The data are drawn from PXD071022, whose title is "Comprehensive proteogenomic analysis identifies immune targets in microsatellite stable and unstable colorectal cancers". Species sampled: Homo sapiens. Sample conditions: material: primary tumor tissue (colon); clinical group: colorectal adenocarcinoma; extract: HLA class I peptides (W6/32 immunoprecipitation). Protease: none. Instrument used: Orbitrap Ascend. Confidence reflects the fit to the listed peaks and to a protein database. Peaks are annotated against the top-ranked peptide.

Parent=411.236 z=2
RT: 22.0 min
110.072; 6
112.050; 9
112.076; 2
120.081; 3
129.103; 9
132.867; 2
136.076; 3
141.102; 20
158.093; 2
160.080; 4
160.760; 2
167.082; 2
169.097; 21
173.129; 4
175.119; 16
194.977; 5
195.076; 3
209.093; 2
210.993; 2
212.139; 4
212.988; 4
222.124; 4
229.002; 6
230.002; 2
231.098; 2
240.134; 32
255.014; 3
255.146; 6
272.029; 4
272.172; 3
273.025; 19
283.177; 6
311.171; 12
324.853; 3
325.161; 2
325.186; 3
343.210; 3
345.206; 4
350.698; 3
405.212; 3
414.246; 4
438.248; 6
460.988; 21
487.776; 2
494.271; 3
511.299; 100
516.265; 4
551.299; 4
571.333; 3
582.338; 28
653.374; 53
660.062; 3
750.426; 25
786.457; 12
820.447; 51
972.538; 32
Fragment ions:
175.119 → y1 +R
272.172 → y2 +P
343.210 → y3 +A
414.246 → y4 +A
511.299 → y5 +P
582.338 → y6 +A
653.374 → y7 +A
750.426 → y8 +P
169.097 → b2 +AP
240.134 → b3 +A
311.171 → b4 +A
158.093 → y1-NH3
255.146 → y2-NH3
494.271 → y5-NH3
222.124 → b3-H2O
141.102 → a2
212.139 → a3
283.177 → a4
Assignment: APAAPAAPR [0.99]
Formula: C36H60N12O10
Monoisotopic mass: 820.4555 Da
Share of listed intensity explained: 57%
Bonds covered: 8 of 8
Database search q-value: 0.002
Neutral mass: 820.457 Da
Stretches of unproven order: none